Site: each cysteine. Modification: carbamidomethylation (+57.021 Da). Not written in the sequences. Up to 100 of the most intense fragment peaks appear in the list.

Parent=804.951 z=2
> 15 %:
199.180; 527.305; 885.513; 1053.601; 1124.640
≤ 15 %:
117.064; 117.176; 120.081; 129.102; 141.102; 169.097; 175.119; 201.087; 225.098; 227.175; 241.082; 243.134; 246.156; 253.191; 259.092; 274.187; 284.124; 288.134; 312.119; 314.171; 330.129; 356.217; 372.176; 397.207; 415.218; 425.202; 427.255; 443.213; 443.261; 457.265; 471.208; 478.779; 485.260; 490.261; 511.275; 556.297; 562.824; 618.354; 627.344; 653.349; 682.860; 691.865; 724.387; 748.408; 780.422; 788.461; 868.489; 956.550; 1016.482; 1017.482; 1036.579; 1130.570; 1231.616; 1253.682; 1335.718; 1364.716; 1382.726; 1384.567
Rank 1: IIEEAPAPGIKSEVR
Confidence: secure, 99%
Modified residues: none | Elemental formula: C71H121N19O23 | Theoretical neutral mass: 1607.8883 Da | Matched intensity: 91% | Cleavages seen: 12 of 14 | Neutral mass: 1607.887 Da | Order not fixed by the main ion series: G9-I10, S12-E13
Marked peaks:
y10	1053.601
y8	885.513
a2	199.180
y10++	527.305
y11	1124.640
y13	1382.726
b2	227.175
y8++	443.261
internal-IEEA	443.213
internal-EEA	330.129
b4	485.260
y13++	691.865
y12	1253.682
y11++	562.824
b3	356.217
y2	274.187
y9	956.550
internal-EE	259.092
b5	556.297
internal-IEE	372.176
internal-IE	243.134
y5	618.354
internal-EEA-H2O	312.119
y14++	748.408
y12++	627.344
y1	175.119
y13-H2O++	682.860
y4	490.261
y10-NH3	1036.579
a4	457.265
internal-AP	169.097
y7	788.461
y9++	478.779
internal-EE-H2O	241.082
b13	1335.718
y8-NH3	868.489
b6	653.349
y13-H2O	1364.716
internal-EA	201.087
internal-AP-CO	141.102
b7	724.387

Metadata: The sample was taken from Homo sapiens. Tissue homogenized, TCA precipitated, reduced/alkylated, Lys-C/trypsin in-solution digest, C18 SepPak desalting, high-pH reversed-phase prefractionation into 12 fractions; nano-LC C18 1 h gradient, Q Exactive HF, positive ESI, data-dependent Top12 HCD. The protease here was trypsin. Which fragmentation method? HCD.